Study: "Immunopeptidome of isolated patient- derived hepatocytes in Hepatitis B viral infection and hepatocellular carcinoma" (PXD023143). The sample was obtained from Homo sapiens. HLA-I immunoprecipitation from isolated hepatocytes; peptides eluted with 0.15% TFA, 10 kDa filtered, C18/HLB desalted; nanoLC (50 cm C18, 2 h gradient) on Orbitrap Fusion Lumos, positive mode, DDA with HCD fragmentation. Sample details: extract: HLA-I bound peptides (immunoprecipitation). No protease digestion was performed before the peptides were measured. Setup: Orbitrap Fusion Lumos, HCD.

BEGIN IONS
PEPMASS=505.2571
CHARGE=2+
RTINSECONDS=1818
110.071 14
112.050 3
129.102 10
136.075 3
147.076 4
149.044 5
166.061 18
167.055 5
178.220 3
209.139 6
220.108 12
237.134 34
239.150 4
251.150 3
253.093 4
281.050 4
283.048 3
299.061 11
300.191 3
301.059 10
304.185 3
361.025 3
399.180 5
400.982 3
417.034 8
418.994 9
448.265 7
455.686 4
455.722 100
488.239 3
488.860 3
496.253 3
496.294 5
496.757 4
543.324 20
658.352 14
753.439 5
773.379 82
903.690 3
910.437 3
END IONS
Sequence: VHDDSRPAL
Conf.: near certain
Next best: nothing close
Mods: none
Chemical formula: C42H68N14O15
Monoisotopic mass: 1008.4989 Da
Bond coverage: 5 of 8
Measured neutral mass: 1008.500 Da
Order taken from the database: S5-R6, P7-L9
What each peak is: 110.071 (immonium H), 209.139 (a2), 237.134 (b2), 253.093 (int HD), 300.191 (y3), 455.722 (y8 2+), 496.253 (prec-H2O 2+), 543.324 (y5), 658.352 (y6), 773.379 (y7), 910.437 (y8)